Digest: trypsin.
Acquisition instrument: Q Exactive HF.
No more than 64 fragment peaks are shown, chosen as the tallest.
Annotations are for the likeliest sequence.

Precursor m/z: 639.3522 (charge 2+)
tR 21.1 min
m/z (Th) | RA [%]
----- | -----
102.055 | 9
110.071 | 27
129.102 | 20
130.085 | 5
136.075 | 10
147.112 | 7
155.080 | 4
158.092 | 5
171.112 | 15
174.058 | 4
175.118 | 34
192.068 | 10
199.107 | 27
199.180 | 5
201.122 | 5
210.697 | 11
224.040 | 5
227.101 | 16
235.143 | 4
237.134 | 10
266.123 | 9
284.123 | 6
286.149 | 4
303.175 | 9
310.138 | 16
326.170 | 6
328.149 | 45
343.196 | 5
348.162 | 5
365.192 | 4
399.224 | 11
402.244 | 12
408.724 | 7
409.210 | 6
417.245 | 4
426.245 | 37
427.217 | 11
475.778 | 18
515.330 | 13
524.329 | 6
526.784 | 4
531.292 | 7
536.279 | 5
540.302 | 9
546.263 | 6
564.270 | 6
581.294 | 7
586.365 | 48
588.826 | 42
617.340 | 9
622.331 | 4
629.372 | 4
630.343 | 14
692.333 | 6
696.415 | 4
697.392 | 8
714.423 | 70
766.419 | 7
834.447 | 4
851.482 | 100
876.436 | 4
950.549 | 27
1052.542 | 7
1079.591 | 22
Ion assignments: 175.118 y1, 303.175 y2, 402.244 y3, 515.330 y4, 586.365 y5, 714.423 y6, 851.482 y7, 426.245 y7(2+), 950.549 y8, 475.778 y8(2+), 1079.591 y9, 540.302 y9(2+), 588.826 y10(2+), 199.107 b2, 328.149 b3, 427.217 b4, 564.270 b5, 692.333 b6, 158.092 y1-NH3, 286.149 y2-NH3, 697.392 y6-NH3, 834.447 y7-NH3, 531.292 y9-H2O(2+), 310.138 b3-H2O, 409.210 b4-H2O, 546.263 b5-H2O, 171.112 a2, 399.224 a4, 536.279 a5, 630.343 p-H2O(2+), 227.101 PE internal, 237.134 VH internal, 266.123 HQ internal, 326.170 PEV internal, 365.192 VHQ internal, 102.055 Imm-E, 110.071 Imm-H
Candidate: TPEVHQALVQR [secure, 99%]
PTMs: none
Formula: C55H92N18O17
Theoretical neutral mass: 1276.6888 Da
Intensity explained: 80%
Bond coverage: 10 of 10
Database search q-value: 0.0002
Measured neutral mass: 1276.690 Da
Residues the ladder does not order: none